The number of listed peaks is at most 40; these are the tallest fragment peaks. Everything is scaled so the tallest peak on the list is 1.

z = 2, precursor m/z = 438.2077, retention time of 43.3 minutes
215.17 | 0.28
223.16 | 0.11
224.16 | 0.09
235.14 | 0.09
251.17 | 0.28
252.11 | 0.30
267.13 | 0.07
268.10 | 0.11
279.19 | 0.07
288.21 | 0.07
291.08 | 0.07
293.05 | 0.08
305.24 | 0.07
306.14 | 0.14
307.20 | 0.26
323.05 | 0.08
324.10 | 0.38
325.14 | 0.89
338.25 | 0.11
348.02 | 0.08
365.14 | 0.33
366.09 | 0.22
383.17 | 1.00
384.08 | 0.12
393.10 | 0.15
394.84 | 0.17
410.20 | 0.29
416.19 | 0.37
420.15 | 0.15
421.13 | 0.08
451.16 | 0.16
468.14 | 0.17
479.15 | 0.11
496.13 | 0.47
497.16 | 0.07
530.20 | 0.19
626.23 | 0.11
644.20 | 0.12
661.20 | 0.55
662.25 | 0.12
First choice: DVMNHLF 98%
Mods: none
Precursor mass error: +0.1 ppm
Backbone bonds with an ion: 4 of 6
Protein match: Putative HTH-type transcriptional regulator YwnA (ywnA, P71036)
Position in protein: 127-133
Neutral mass: 874.401 Da
Annotated peaks:
b2	215.17
y2	279.19
y3	416.19
y4	530.20
y5-NH3	644.20
y5	661.20
y5 isotope	662.25

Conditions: Source species: Bacillus subtilis subsp. subtilis NCIB 3610 = ATCC 6051 = DSM 10. Sample conditions: strain: NCIB 3610; material: pellicle biofilm cells; time: 28 h. Proteolytic enzyme: trypsin. Precursor fragmentation: HCD. Fragment masses are of low resolution, good to about 0.5 m/z.